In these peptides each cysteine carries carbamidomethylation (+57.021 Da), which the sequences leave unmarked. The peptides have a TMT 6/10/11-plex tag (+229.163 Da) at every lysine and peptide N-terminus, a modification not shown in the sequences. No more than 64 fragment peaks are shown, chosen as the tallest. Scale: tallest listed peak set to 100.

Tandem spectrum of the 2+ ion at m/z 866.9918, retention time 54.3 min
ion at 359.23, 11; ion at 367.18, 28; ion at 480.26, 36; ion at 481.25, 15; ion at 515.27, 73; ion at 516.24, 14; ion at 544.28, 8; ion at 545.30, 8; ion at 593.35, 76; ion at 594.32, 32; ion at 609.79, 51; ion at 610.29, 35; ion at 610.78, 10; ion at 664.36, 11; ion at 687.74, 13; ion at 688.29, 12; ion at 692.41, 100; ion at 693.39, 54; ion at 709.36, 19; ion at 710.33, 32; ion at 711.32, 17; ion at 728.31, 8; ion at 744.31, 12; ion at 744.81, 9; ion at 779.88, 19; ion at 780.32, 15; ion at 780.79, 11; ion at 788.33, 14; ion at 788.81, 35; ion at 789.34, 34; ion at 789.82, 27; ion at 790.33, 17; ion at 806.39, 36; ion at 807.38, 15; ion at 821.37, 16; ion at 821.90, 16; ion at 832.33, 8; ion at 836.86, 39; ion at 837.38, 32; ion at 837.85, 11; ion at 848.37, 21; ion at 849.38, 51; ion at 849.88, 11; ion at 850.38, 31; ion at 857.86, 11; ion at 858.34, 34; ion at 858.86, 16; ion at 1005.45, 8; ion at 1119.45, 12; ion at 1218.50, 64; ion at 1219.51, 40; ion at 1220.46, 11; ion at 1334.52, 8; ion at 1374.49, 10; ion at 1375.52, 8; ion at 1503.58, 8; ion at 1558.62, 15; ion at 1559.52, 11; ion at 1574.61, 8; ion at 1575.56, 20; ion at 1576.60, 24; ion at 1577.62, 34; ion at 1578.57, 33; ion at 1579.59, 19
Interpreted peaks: 359.23 y3 +IAR | 1005.45 y6 +KCE | 1119.45 y7 +N | 1218.50 y8 +V | 609.79 y8 2+ | 515.27 b3 +GLD | 728.31 b5 +VN | 1558.62 b10 | 710.33 b5-H2O | 858.34 precursor-H2O 2+ | 516.24 b3 13C | 711.32 b5-H2O 13C | 1219.51 y8 13C | 1559.52 b10 13C
Putative IDs: {"GLDVNKCEIAR": "confident, 99%"}
Elemental formula: C68[13C]8H131N19[15N]2O22S | Calculated mass: 1731.9707 Da

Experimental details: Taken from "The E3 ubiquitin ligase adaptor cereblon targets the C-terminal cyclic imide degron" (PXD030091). Species in the dataset: Homo sapiens and Bos taurus. Sample details: strain: MM.1S; material: cells. The protease here was trypsin. Instrument: Orbitrap Fusion Lumos (fragmentation by CID). MS2 resolution: low (0.5 m/z tolerance).